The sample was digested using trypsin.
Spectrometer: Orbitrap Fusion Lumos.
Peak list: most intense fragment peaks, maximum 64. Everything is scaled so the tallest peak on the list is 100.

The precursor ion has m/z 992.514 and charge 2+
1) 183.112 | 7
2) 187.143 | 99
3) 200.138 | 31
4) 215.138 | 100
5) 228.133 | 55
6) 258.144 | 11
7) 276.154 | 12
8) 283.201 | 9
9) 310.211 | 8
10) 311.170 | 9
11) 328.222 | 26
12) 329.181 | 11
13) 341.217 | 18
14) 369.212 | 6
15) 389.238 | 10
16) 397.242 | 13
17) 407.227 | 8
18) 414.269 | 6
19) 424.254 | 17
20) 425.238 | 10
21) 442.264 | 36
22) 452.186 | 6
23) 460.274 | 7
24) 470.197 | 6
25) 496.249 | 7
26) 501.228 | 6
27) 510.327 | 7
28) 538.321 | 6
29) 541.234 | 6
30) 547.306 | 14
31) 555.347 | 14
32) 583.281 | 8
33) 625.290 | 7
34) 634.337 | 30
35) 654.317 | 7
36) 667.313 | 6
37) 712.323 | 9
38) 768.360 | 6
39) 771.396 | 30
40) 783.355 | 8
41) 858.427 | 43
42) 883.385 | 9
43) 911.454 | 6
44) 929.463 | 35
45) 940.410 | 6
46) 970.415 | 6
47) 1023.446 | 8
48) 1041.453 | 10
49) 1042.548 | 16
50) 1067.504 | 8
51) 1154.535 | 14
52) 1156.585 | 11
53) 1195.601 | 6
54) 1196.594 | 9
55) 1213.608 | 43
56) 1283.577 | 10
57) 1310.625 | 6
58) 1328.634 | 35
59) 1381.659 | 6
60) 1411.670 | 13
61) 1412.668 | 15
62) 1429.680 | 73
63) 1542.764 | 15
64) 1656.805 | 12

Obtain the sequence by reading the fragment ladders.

For the precursor at m/z 992.514 in charge state 2+, the neutral mass is 1983.013 Da.

y series, C-terminal end first, starting from the mass of water plus a proton (19.018):
y2 276.154: +257.136 = maybe A + W, or E + K, or R + T; order not shown
y3 389.238: +113.084 = L/I
y4 460.274: +71.036 = A
y5 547.306: +87.032 = S
y6 634.337: +87.031 = S
y7 771.396: +137.059 = H
y8 858.427: +87.031 = S
y9 929.463: +71.036 = A
y10 1042.548: +113.085 = L/I
y11 1156.585: +114.037 = N
y12 1213.608: +57.023 = G
y13 1328.634: +115.026 = D
y14 1429.680: +101.046 = T
y15 1542.764: +113.084 = L/I
y16 1656.805: +114.041 = N
Last y ion to whole peptide (MH+): 327.22 = unidentified residues

b series, N-terminal end first, starting from the mass of a proton (1.007):
b2 215.138: +214.131 = maybe L/I + T; order not shown
b3 328.222: +113.084 = L/I
b4 442.264: +114.042 = N
b5 555.347: +113.083 = L/I

Sequence with mass gaps: [gap 214.131]LNLTDGNLASHSSAL[gap 257.136]. Each L may be isoleucine.

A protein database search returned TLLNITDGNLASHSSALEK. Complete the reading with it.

214.131: TL, 214.132 by calculation
257.136: EK, 257.138 by calculation
Total: 1983.027 Da calculated, 1983.013 Da from the precursor.

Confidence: very strong, 99%
Matched peaks:
187.14,a2
200.14,LN-28 internal
215.14,b2
228.13,LN internal
258.14,y2-18
276.15,y2
310.21,b3-18
311.17,NIT-18 internal
328.22,b3
329.18,NIT internal
341.22,LLN internal
389.24,y3
414.27,a4
424.25,b4-18
425.24,b4-17
442.26,b4
460.27,y4
538.32,b5-17
547.31,y5
555.35,b5
634.34,y6
771.40,y7
858.43,y8
911.45,y9-18
929.46,y9
1042.55,y10
1156.59,y11
1195.60,y12-18
1213.61,y12
1310.63,y13-18
1328.63,y13
1411.67,y14-18
1412.67,y14-17
1429.68,y14
1542.76,y15
1656.81,y16